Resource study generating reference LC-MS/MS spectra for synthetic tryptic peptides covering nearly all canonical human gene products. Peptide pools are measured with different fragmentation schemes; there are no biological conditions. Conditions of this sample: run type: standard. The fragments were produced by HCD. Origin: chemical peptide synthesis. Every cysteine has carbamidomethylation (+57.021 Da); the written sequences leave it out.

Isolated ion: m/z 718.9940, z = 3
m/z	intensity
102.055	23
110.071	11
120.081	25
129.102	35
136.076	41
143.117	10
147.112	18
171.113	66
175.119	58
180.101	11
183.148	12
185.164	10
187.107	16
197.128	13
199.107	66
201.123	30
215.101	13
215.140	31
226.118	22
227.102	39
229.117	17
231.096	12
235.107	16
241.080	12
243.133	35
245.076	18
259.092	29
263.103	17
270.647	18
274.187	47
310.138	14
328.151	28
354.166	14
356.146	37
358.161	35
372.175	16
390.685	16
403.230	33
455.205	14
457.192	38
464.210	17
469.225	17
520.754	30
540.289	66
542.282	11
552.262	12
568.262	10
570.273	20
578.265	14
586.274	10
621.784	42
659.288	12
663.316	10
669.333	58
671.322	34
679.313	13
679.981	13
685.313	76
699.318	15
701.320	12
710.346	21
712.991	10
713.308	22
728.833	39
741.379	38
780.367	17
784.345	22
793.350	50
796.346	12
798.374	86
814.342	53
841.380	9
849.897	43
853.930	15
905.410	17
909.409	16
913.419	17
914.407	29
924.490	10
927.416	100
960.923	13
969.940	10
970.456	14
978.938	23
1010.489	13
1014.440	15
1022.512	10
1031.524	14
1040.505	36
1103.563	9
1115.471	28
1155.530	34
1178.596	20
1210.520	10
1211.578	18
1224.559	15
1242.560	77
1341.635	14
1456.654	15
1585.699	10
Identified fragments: 175.119 -> y1+ +R, 274.187 -> y2+ +V, 403.230 -> y3+ +E, 540.289 -> y4+ +H, 270.647 -> y4++, 669.333 -> y5+ +E, 798.374 -> y6+ +E, 927.416 -> y7+ +E, 464.210 -> y7++, 1040.505 -> y8+ +L, 520.754 -> y8++, 1155.530 -> y9+ +D, 578.265 -> y9++, 1242.560 -> y10+ +S, 621.784 -> y10++, 1341.635 -> y11+ +V, 671.322 -> y11++, 1456.654 -> y12+ +D, 728.833 -> y12++, 1585.699 -> y13+ +E, 793.350 -> y13++, 849.897 -> y14++ +L, 914.407 -> y15++ +E, 978.938 -> y16++ +E, 685.313 -> y17+++ +P, 199.107 -> b2+ +TP, 328.151 -> b3+ +E, 457.192 -> b4+ +E, 570.273 -> b5+ +L, 699.318 -> b6+ +E, 814.342 -> b7+ +D, 913.419 -> b8+ +V, 1115.471 -> b10+ +SD, 780.367 -> y6-H2O+, 390.685 -> y6-H2O++, 909.409 -> y7-H2O+, 455.205 -> y7-H2O++, 1224.559 -> y10-H2O+, 784.345 -> y13-H2O++, 841.380 -> y14-NH3++, 905.410 -> y15-H2O++, 969.940 -> y16-H2O++, 310.138 -> b3-H2O+, 552.262 -> b5-H2O+, 796.346 -> b7-H2O+, 171.113 -> a2+, 542.282 -> a5+, 712.991 -> prec-H2O+++, 187.107 -> VS internal, 201.123 -> DL-CO internal, 215.101 -> DV internal, 215.140 -> EL-CO internal, 227.102 -> PE internal, 229.117 -> DL internal, 231.096 -> EE-CO internal, 241.080 -> EE-H2O internal, 243.133 -> EL internal, 245.076 -> ED internal, 259.092 -> EE internal, 354.166 -> EEL-H2O internal, 356.146 -> PEE internal, 358.161 -> LED internal, 372.175 -> EEL internal, 102.055 -> E immonium, 110.071 -> H immonium
Rank 1: TPEELEDVSDLEEEHEVR
Match probability: 0.98
Calculated monoisotopic mass: 2153.9601 Da | Share of listed intensity explained: 78% | Bonds covered: 17 of 17 | Neutral mass: 2153.960 Da | Stretches of unproven order: none